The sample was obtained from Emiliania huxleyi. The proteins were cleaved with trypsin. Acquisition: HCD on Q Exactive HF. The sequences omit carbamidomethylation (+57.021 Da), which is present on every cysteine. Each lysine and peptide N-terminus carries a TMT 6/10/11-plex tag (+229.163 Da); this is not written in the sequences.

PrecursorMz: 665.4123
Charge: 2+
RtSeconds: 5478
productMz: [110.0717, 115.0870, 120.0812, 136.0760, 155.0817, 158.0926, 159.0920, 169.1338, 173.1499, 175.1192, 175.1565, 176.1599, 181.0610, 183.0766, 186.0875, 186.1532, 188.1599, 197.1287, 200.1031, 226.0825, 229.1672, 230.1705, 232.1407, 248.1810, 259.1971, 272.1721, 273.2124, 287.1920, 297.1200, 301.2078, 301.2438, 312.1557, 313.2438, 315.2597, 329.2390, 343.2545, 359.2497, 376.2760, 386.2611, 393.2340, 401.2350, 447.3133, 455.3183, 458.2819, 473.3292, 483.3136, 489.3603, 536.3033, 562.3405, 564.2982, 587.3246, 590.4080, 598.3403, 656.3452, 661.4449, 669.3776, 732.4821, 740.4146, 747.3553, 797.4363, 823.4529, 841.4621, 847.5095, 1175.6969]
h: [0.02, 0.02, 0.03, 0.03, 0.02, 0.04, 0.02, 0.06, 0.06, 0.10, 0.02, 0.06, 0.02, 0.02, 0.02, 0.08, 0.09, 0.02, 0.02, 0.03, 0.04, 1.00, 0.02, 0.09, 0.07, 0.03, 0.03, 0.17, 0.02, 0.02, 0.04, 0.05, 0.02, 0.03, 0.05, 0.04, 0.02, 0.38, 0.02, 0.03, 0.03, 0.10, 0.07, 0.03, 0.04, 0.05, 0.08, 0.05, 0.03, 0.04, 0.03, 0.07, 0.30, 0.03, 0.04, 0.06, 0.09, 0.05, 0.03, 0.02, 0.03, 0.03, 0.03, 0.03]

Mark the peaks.
y1 +K (376.28); y2 +L (489.36); y3 +T (590.41); y4 +A (661.44); y5 +A (732.48); y6 +D (847.51); b1 +G (287.19); b3 +PV (483.31); b4 +D (598.34); b5 +A (669.38); b6 +A (740.41); b7 +T (841.46); y1-NH3 (359.25); b7-H2O (823.45); a1 (259.20); a3 (455.32); int(PVD) (312.16); cleaved tag (230.17)

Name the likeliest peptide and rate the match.
GPVDAATLK
Est. probability: 0.99

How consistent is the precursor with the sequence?
A theoretical m/z of 665.4107 puts the error at +2.3 ppm.